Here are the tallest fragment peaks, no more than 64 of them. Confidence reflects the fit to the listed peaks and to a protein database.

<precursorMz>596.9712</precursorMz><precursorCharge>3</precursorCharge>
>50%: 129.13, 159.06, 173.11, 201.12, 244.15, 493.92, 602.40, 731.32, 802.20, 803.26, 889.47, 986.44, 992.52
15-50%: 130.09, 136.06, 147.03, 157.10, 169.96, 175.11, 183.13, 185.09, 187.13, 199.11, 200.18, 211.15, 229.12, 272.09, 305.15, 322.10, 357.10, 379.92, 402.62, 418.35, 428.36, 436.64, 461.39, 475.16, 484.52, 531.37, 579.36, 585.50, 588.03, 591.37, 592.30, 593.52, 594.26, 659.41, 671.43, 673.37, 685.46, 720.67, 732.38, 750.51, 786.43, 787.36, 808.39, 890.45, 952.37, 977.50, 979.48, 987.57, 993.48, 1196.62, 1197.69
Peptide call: WYDKPLPSAEALC(pam)PK (0.90)
Mods: propionamide on C13
Calculated mass: 1787.8916 Da
Precursor mass error: +0.1 ppm
Explained intensity: 42%
Backbone bonds with an ion: 11 of 14
Observed mass: 1787.892 Da
Order not shown by the fragments: D3-K4, P5-L6, S8-A9
Interpreted peaks: 129.13 y1-H2O+, 136.06 immonium Y, 147.03 y1+, 159.06 immonium W, 244.15 y2+, 322.10 a2+, 402.62 b6++, 418.35 y3+, 493.92 y9++, 531.37 y4+, 594.26 b10++, 602.40 y5+, 673.37 b5-NH3+, 720.67 y13++, 731.32 y6+, 732.38 y6+ iso1, 802.20 y14++, 889.47 y8+, 890.45 y8+ iso1, 986.44 y9+, 1196.62 y11+, 1197.69 y11+ iso1

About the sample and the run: Proteins were proteolysed with trypsin. Spectra from Orbitrap Fusion, fragmentation method HCD. Low-resolution MS/MS; allow 0.5 m/z on fragment masses.